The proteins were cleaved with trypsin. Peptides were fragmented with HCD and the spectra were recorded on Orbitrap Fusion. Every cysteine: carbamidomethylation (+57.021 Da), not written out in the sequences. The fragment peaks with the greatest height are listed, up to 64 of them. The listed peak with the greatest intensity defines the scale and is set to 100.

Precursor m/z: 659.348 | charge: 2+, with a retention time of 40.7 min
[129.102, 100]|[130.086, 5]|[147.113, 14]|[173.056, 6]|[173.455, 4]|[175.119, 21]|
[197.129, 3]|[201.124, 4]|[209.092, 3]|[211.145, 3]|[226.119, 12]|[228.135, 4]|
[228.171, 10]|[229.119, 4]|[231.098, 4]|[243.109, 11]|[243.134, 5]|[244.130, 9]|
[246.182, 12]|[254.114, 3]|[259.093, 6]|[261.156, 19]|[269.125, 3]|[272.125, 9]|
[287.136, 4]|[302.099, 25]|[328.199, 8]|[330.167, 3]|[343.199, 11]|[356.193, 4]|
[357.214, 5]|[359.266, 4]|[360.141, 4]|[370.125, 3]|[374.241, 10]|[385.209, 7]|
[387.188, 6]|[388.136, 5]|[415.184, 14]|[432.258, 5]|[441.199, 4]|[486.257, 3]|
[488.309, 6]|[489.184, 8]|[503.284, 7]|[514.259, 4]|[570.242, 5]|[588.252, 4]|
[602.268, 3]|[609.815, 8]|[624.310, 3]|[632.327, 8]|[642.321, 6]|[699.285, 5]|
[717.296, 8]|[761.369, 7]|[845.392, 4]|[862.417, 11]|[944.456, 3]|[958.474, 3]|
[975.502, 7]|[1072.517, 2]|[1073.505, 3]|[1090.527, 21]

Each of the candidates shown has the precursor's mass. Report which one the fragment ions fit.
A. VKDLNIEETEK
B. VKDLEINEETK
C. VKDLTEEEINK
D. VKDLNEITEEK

VKDLTEEEINK, candidate C. The b and y ions that match come to 7 for A, 7 for B, 13 for C and 7 for D.

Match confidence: secure, 99%
Fragment annotation: y1 = 147.113 | y2 = 261.156 | y3 = 374.241 | y4 = 503.284 | y5 = 632.327 | y6 = 761.369 | y7 = 862.417 | y8 = 975.502 | y9 = 1090.527 | y10 2+ = 609.815 | b2 = 228.171 | b3 = 343.199 | b8 = 944.456 | y1-H2O = 129.102 | y1-NH3 = 130.086 | y2-NH3 = 244.130 | y3-NH3 = 357.214 | y4-NH3 = 486.257 | y7-NH3 = 845.392 | y8-NH3 = 958.474 | y9-H2O = 1072.517 | y9-NH3 = 1073.505 | b2-NH3 = 211.145 | int. DLT = 330.167 | int. TEE = 360.141 | int. EEE-H2O = 370.125 | int. EEE = 388.136 | int. TEEE = 489.184